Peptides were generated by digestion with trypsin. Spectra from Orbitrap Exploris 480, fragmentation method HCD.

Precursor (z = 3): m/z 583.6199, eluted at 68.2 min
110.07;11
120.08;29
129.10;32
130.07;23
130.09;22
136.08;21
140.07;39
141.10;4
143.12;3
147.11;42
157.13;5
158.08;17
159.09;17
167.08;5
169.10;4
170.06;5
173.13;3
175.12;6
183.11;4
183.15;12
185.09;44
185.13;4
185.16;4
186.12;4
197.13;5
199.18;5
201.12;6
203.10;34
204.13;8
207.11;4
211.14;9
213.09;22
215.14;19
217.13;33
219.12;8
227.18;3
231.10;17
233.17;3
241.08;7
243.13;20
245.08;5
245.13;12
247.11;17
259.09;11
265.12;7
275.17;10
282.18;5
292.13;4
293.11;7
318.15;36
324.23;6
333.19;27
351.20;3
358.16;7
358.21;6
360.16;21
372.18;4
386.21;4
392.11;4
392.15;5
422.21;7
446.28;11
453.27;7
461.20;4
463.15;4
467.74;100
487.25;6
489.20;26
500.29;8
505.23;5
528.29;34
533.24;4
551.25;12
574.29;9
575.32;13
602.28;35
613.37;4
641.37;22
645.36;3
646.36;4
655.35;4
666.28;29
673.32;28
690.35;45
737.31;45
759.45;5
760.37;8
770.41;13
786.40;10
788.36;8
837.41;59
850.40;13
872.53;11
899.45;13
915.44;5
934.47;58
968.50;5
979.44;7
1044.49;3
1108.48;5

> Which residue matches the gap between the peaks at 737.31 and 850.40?
They sit 113.09 apart, and that matches leucine or isoleucine (L/I) (residue mass 113.08).

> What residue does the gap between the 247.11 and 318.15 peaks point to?
Gap 71.04: alanine (A), residue mass 71.04.

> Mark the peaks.
y1 147.11
y2 204.13
y3 275.17
y4 422.21
y5 551.25
y6 666.28
y7 737.31
y8 850.40
y9 979.44
y10 1108.48
b2 247.11
b3 318.15
b5 528.29
b6 641.37
b7 770.41
b8 899.45
y1-H2O 129.10
y1-NH3 130.09
y2-H2O 186.12
y4-CH4SO 358.21
y5-CH4SO 487.25
y5-H2O 533.24
y7-CH4SO 673.32
y7-H2O^2+ 360.16
y8-CH4SO 786.40
y9-CH4SO 915.44
y10-CH4SO 1044.49
y11-H2O^2+ 602.28
b2-CH4SO 183.11
b4-CH4SO 351.20
a2 219.12
a5 500.29
a6 613.37
internal API 282.18
internal PII 324.23
internal IEE 372.18
internal DEM[+15.9949] 392.11
internal PIIE 453.27
internal ADEM[+15.9949] 463.15

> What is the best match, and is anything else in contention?
M[+15.9949]VAPIIEELADEM[+15.9949]AGK [very high]

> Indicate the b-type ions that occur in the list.
b2, b3, b5, b6, b7 and b8.

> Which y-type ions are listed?
y1, y2, y3, y4, y5, y6, y7, y8, y9 and y10.

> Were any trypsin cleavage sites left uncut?
Missed sites: 0.